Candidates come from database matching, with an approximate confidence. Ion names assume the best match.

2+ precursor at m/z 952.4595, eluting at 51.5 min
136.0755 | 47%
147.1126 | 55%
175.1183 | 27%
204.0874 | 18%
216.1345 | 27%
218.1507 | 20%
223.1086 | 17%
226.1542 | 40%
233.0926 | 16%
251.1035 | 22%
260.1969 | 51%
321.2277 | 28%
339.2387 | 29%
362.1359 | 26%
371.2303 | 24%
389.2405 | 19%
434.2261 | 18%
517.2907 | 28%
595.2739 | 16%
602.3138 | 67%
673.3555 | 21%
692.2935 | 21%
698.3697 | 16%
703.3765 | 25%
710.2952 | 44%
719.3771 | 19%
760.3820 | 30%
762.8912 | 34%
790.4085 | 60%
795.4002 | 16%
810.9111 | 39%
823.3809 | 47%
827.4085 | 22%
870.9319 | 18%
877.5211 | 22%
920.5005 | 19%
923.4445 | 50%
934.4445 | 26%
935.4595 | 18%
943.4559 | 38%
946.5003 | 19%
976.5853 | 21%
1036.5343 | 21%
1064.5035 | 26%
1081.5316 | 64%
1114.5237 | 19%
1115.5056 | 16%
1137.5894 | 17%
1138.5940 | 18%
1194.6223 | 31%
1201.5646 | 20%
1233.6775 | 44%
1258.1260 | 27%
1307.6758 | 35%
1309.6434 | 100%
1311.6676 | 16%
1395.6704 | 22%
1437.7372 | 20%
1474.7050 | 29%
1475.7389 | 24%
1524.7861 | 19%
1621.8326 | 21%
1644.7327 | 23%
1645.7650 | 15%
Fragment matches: y1 147.1126; y2 260.1969; y3 389.2405; y4 517.2907; y5 703.3765; y6 790.4085; y8 1081.5316; y9 1194.6223; y10 1309.6434; y11 1437.7372; y11++ 719.3771; y12 1524.7861; y12++ 762.8912; y13++ 827.4085; y14++ 870.9319; b2 251.1035; b5 595.2739; b6 710.2952; b7 823.3809; b9 1114.5237; b13 1644.7327; y3-H2O 371.2303; y7-H2O 935.4595; y8-NH3 1064.5035; b2-H2O 233.0926; b3-H2O 362.1359; b6-H2O 692.2935; a2 223.1086; parent-H2O++ 943.4559; SK internal 216.1345; immonium Y 136.0755
Peptide candidates:
1. YSESKDIQYSWQEIK (0.99)
Formula: C86H126N20O29
Calculated monoisotopic mass: 1902.9000 Da
Precursor error: +2.4 ppm
Backbone bonds with an ion: 13 of 14
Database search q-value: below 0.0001
Protein match: Aromatic-L-amino-acid decarboxylase (100119990, A0A7M7G4B6)
Taxon: Nasonia vitripennis
Neutral mass: 1902.904 Da
Stretches of unproven order: Q8-Y9
Probably co-isolated: KPLPDNVIVQEPKEETLYSAPASEAK [z=3] - y2 218.1507; b2 226.1542; b3 339.2387; y4 434.2261; y6 602.3138; y7 673.3555; y8 760.3820; b8 877.5211; y9 923.4445; b9 976.5853; y10 1036.5343; b11 1233.6775; y13 1395.6704

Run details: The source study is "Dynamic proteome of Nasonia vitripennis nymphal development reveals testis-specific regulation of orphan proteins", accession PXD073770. The biological source of the sample is Nasonia vitripennis. For digestion, trypsin was used. Acquisition instrument: Q Exactive HF.